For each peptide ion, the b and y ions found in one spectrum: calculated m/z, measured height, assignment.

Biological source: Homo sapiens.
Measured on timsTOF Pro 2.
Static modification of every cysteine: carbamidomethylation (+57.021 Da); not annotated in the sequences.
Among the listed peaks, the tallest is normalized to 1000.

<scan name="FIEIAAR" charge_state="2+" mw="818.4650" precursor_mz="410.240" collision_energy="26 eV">
<mass>246.156 261.160 317.193 390.202 430.277 559.320 672.404</mass>
<RelativeIntensity>75 94 94 120 287 1000 54</RelativeIntensity>
<assignment>"y2" "b2" "y3" "b3" "y4" "y5" "y6"</assignment>
</scan>

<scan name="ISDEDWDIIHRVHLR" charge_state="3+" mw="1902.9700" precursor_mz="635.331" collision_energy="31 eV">
<mass>316.150 409.249 425.262 445.193 465.791 522.333 524.330 560.220 672.886 680.431 730.399 794.921 808.894 852.434 895.950</mass>
<RelativeIntensity>495 467 206 103 981 1000 439 206 542 393 477 430 299 495 682</RelativeIntensity>
<assignment>"b3" "y6²⁺" "y3" "b4" "y7²⁺" "y8²⁺" "y4" "b5" "y10²⁺" "y5" "y11²⁺" "y12²⁺" "b13²⁺" "y13²⁺" "y14²⁺"</assignment>
</scan>

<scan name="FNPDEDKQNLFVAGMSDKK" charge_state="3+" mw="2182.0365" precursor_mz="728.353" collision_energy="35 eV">
<mass>275.208 304.657 390.235 418.221 474.198 487.714 544.736 601.278 608.307 665.329 733.395 736.366 855.430 912.943 961.470 974.421 1095.587</mass>
<RelativeIntensity>371 758 177 484 339 968 371 758 709 339 371 1000 339 419 387 177 823</RelativeIntensity>
<assignment>"y2" "y5²⁺" "y3" "y8²⁺" "b4" "b8²⁺" "b9²⁺" "b10²⁺" "y5" "y6" "y13²⁺" "y7" "y15²⁺" "y16²⁺" "y17²⁺" "b8" "y10"</assignment>
</scan>

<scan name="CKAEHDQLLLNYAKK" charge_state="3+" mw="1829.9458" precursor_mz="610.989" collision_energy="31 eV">
<mass>313.639 346.245 360.170 368.721 371.153 425.263 435.182 489.213 491.724 509.308 548.266 604.808 623.351 626.271 661.830 671.878 736.399 736.435 741.298 771.917 778.880 835.965 849.519 869.357 962.603 982.441 1205.689</mass>
<RelativeIntensity>494 410 374 277 639 277 916 120 928 434 542 699 1000 289 265 843 325 879 133 133 530 374 506 145 301 120 265</RelativeIntensity>
<assignment>"b5²⁺" "y3" "b3" "y6²⁺" "b6²⁺" "y7²⁺" "b7²⁺" "b4" "b8²⁺" "y4" "b9²⁺" "b10²⁺" "y5" "b5" "b11²⁺" "y11²⁺" "y12²⁺" "y6" "b6" "y13²⁺" "b13²⁺" "y14²⁺" "y7" "b7" "y8" "b8" "y10"</assignment>
</scan>

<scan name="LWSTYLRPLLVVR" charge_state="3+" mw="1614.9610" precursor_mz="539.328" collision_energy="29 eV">
<mass>300.171 486.340 564.866 658.906 696.477 721.432 751.946</mass>
<RelativeIntensity>656 222 500 1000 444 333 244</RelativeIntensity>
<assignment>"b2" "y4" "y9²⁺" "y11²⁺" "y6" "b12²⁺" "y12²⁺"</assignment>
</scan>

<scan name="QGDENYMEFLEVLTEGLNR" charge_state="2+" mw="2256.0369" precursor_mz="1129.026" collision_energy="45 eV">
<mass>430.157 459.267 588.310 689.358 802.442 838.304 901.510 1030.553 1143.637</mass>
<RelativeIntensity>522 149 358 313 343 328 343 149 1000</RelativeIntensity>
<assignment>"b4" "y4" "y5" "y6" "y7" "b7" "y8" "y9" "y10"</assignment>
</scan>

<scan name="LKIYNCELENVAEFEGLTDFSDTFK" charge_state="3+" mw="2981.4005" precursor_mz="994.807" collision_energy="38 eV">
<mass>294.181 510.256 597.288 630.293 632.377 639.313 688.848 703.827 744.356 788.887 792.407 803.867 859.383 862.422 921.450 926.943 955.454 960.431 1011.996 1062.520 1130.536 1259.579 1277.620 1376.688 1406.647 1535.690 1576.768 1606.727</mass>
<RelativeIntensity>145 132 645 1000 566 303 158 842 434 132 776 316 460 132 276 382 540 395 158 342 763 421 145 132 619 382 132 158</RelativeIntensity>
<assignment>"y2" "y4" "y5" "y11²⁺" "b5" "b10²⁺" "b11²⁺" "y12²⁺" "y6" "b13²⁺" "b6" "y14²⁺" "y7" "b14²⁺" "b7" "b15²⁺" "b16²⁺" "y8" "b17²⁺" "b18²⁺" "y10" "y11" "b10" "b11" "y12" "y13" "b13" "y14"</assignment>
</scan>

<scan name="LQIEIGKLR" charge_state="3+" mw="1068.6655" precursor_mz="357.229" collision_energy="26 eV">
<mass>416.298 473.319 586.404 715.446 828.530</mass>
<RelativeIntensity>692 1000 185 169 615</RelativeIntensity>
<assignment>"y3" "y4" "y5" "y6" "y7"</assignment>
</scan>

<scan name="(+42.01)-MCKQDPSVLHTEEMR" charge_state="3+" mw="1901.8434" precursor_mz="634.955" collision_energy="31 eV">
<mass>306.159 401.679 435.202 445.181 458.221 551.271 564.245 599.798 657.311 665.292 785.388 802.351 865.403 915.435 1198.589</mass>
<RelativeIntensity>281 413 289 83 273 331 256 488 537 1000 595 496 273 91 83</RelativeIntensity>
<assignment>"y2" "y6²⁺" "y3" "b7²⁺" "y7²⁺" "y9²⁺" "y4" "y10²⁺" "y11²⁺" "y5" "y13²⁺" "y6" "y14²⁺" "y7" "y10"</assignment>
</scan>

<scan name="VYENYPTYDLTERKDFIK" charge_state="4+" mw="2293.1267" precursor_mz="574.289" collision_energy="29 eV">
<mass>392.182 407.265 506.225 518.793 575.335 632.848 650.387 669.288 714.380 764.904 806.488 813.430 894.962 935.531 1264.690</mass>
<RelativeIntensity>138 106 426 766 553 521 277 681 1000 521 106 415 106 106 128</RelativeIntensity>
<assignment>"b3" "y3" "b4" "y8²⁺" "y9²⁺" "y10²⁺" "y5" "b5" "y11²⁺" "y12²⁺" "y6" "y13²⁺" "y14²⁺" "y7" "y10"</assignment>
</scan>

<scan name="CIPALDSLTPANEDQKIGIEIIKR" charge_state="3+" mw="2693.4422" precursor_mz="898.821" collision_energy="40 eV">
<mass>274.122 303.214 371.175 416.298 442.212 529.382 555.296 599.388 656.901 658.425 721.422 828.530 862.489 870.439 913.013 941.614 969.555 971.487 1013.071 1068.539 1069.709 1070.584 1127.126 1162.645 1197.768 1211.171 1312.795</mass>
<RelativeIntensity>887 282 169 747 648 338 507 296 521 380 535 310 718 366 310 169 338 155 563 296 141 704 620 324 155 1000 578</RelativeIntensity>
<assignment>"b2" "y2" "b3" "y3" "b4" "y4" "b5" "y10²⁺" "y11²⁺" "y5" "y12²⁺" "y7" "y15²⁺" "b8" "y16²⁺" "y8" "y17²⁺" "b9" "y18²⁺" "b10" "y9" "y19²⁺" "y20²⁺" "y21²⁺" "y10" "y22²⁺" "y11"</assignment>
</scan>